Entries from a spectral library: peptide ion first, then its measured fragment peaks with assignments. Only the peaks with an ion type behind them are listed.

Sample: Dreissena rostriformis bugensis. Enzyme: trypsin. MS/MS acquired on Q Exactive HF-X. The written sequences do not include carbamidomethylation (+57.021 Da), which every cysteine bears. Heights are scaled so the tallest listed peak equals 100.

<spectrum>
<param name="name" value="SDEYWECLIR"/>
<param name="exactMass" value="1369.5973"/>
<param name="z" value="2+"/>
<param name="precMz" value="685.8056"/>
<mzs>102.0552 136.0758 159.0918 175.0722 175.1194 203.0666 332.1098 561.3180 690.3604 876.4386 1039.5066 1168.5453</mzs>
<intensities>13.9 59.3 55.2 21.2 32.2 68.7 51.9 43.1 69.6 100.0 44.8 12.5</intensities>
<assignment>"Imm-E" "Imm-Y" "Imm-W" "a2" "y1" "b2" "b3" "y4" "y5" "y6" "y7" "y8"</assignment>
</spectrum>
Estimated confidence: confident

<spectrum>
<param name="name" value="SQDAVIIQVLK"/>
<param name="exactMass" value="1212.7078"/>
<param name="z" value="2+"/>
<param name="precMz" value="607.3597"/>
<mzs>101.0712 129.1022 130.0865 147.1127 199.0715 216.0982 260.1968 284.1964 286.1407 314.0988 331.1237 341.2168 355.2336 359.2659 384.1525 385.1335 399.2251 402.1643 454.3011 470.2958 487.3231 600.4072 713.4937 812.5569 883.5938 998.6304</mzs>
<intensities>12.8 100.0 23.1 35.0 18.3 65.2 22.3 8.6 19.7 12.9 48.1 13.5 20.0 14.6 8.9 10.7 20.4 17.6 16.8 9.4 17.7 39.4 41.4 24.9 17.0 33.1</intensities>
<assignment>"Imm-Q" "y1-H2O" "y1-NH3" "y1" "b2-NH3" "b2" "y2" "internal AVI" "internal DAV" "b3-NH3" "b3" "internal IQV" "internal IIQ" "y3" "b4-H2O" "b4-NH3" "internal DAVI" "b4" "internal VIIQ" "y4-NH3" "y4" "y5" "y6" "y7" "y8" "y9"</assignment>
</spectrum>
Estimated confidence: confident

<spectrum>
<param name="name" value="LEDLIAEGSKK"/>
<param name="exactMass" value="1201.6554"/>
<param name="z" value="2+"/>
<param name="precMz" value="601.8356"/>
<mzs>102.0552 129.1024 130.0868 147.1129 215.1395 243.1337 275.2065 310.1758 358.1612 419.2645 443.2503 471.2468 548.3038 619.3356 732.4252 845.5069 960.5340 1089.5825</mzs>
<intensities>10.5 100.0 13.3 33.3 55.5 38.3 7.5 7.6 67.1 18.3 16.5 15.6 17.8 90.4 44.5 21.1 66.5 15.3</intensities>
<assignment>"Imm-E" "y1-H2O" "y1-NH3" "y1" "a2" "b2" "y2" "y6 2+" "b3" "y4" "a4" "b4" "y5" "y6" "y7" "y8" "y9" "y10"</assignment>
</spectrum>
Estimated confidence: confident

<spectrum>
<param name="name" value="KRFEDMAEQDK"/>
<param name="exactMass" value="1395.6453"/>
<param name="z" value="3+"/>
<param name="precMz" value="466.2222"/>
<mzs>101.0711 102.0551 104.0533 120.0807 129.1023 130.0865 147.1126 201.0872 244.0924 262.1392 268.1771 272.6458 330.1599 338.6748 372.1876 373.1729 390.1993 410.1619 501.2296 519.2397 548.2448 561.3121 590.2781 658.3237 659.3132 676.3382 721.3215 790.3484 807.3727 861.3904</mzs>
<intensities>13.1 28.9 53.5 28.2 100.0 31.2 43.7 15.1 16.4 38.0 23.1 17.4 58.5 26.1 24.3 34.2 18.5 14.8 35.5 41.7 7.4 16.0 77.7 9.4 77.6 54.2 13.3 20.1 12.4 8.9</intensities>
<assignment>"Imm-Q" "Imm-E" "Imm-M" "Imm-F" "y1-H2O" "y1-NH3" "y1" "internal AE" "internal QD" "y2" "b2-NH3" "b4-NH3 2+" "b5-NH3 2+" "b5 2+" "y3-H2O" "y3-NH3" "y3" "y7-NH3 2+" "y4-H2O" "y4" "internal RFED" "b4" "y5" "b5-H2O" "b5-NH3" "b5" "y6" "b6-NH3" "b6" "b7-NH3"</assignment>
</spectrum>
Estimated confidence: confident